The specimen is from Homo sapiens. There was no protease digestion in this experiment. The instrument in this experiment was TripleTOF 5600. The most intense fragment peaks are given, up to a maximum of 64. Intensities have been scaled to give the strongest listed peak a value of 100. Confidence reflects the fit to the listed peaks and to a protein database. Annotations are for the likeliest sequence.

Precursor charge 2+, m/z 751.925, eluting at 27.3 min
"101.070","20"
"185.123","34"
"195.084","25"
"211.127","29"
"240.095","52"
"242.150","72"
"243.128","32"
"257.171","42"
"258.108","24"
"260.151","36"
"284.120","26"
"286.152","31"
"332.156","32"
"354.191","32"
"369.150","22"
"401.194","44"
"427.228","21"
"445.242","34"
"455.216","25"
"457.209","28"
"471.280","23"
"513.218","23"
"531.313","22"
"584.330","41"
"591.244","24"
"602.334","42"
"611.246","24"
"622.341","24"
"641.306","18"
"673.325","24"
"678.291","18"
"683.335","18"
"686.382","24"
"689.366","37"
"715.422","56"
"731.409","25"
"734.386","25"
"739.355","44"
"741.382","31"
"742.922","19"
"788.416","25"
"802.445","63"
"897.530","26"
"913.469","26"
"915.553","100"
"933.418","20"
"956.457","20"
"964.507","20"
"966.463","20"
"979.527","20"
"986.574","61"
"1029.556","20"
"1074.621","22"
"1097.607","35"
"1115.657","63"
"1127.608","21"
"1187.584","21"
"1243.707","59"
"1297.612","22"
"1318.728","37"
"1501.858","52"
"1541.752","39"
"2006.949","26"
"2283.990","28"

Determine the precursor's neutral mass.
A neutral mass of 1501.835 Da follows from (m/z − 1.00728) × 2.

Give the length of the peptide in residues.
14 residues in total.

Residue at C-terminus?
Leucine or isoleucine (L/I)

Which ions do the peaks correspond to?
b9 915.553
y2-H2O 242.150
b8 802.445
b11 1115.657
b10 986.574
b12 1243.707
b7 715.422
b6 602.334
b6-H2O 584.330
y12 1318.728
y2 260.151
b11-H2O 1097.607
b2 185.123
internal-MLSL 445.242
y2-NH3 243.128
internal-AEQQ 457.209
b9-H2O 897.530
y7 788.416
b13^2+ 686.382
b12^2+ 622.341
b5 471.280
imm(Q) 101.070
p-H2O^2+ 742.922

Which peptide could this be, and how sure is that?
IATGKMLSLAEQQL
ID confidence: high, 99%

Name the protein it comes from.
Pro-cathepsin H (CTSH, P09668), residues 156 to 169.

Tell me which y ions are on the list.
y2, y7 and y12.

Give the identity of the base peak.
The peak at m/z 915.553 is assigned to b9, which represents the first 9 residues (IATGKMLSL), charge 1+.

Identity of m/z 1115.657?
Peak m/z 1115.657 -> b11: the first 11 residues (IATGKMLSLAE), charge 1+.